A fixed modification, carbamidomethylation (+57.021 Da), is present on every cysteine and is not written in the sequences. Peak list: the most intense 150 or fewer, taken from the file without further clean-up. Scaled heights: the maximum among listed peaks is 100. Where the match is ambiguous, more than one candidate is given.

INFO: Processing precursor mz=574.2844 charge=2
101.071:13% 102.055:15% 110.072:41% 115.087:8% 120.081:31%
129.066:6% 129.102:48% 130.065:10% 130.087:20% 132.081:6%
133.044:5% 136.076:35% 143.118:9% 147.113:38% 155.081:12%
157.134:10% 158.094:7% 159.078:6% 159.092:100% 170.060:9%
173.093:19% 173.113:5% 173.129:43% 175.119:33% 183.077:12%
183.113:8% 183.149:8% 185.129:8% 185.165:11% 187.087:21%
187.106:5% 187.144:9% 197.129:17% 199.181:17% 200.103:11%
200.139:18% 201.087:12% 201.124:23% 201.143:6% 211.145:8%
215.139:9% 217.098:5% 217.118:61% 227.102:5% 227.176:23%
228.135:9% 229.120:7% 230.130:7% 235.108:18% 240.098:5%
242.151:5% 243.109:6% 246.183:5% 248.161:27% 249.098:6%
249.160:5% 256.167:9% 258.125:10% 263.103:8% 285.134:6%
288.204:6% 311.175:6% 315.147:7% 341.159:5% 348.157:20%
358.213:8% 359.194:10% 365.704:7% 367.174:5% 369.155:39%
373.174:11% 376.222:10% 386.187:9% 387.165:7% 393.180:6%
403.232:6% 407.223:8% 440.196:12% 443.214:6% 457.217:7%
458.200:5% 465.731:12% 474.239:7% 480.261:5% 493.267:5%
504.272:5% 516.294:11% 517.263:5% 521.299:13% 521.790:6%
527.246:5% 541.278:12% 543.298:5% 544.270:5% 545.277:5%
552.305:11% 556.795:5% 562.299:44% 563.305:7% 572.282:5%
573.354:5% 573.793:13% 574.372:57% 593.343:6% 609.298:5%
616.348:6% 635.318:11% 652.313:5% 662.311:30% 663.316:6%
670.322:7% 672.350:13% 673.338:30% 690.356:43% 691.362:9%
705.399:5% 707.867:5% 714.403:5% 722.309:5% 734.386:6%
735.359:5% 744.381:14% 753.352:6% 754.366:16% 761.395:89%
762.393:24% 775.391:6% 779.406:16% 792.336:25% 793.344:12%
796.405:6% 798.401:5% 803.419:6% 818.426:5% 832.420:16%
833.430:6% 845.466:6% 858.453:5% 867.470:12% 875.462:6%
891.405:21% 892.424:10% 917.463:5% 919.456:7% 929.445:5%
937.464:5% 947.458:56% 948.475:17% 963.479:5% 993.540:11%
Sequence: EAWAQWQTK (prob. 90%)
Formula: C53H74N14O15
Monoisotopic mass: 1146.5458 Da
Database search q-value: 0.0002
Protein match: Probable Fe(2+)-trafficking protein (VC_0451, Q9KUR4)
Position in protein: 37-45
Marked peaks: 101.071 imm(Q) | 102.055 a1 | 129.102 y1-H2O | 130.087 y1-NH3 | 147.113 y1 | 159.092 imm(W) | 173.093 a2 | 183.077 b2-H2O | 201.087 b2 | 248.161 y2 | 358.213 y3-H2O | 359.194 y3-NH3 | 369.155 b3-H2O | 376.222 y3 | 387.165 b3 | 440.196 b4-H2O | 457.217 internal-AWAQ | 458.200 b4 | 465.731 y7-NH3++ | 474.239 y7++ | 562.299 y4 | 563.305 y4 M+1 | 672.350 y5-H2O | 673.338 y5-NH3 | 690.356 y5 | 691.362 y5 M+1 | 761.395 y6 | 762.393 y6 M+1

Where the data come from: Organism: Vibrio cholerae O1 biovar El Tor str. N16961. Sample details: strain: N16961; material: membrane fraction; fraction: gel band 10. Cleaved with trypsin. Which instrument? Orbitrap Fusion Lumos.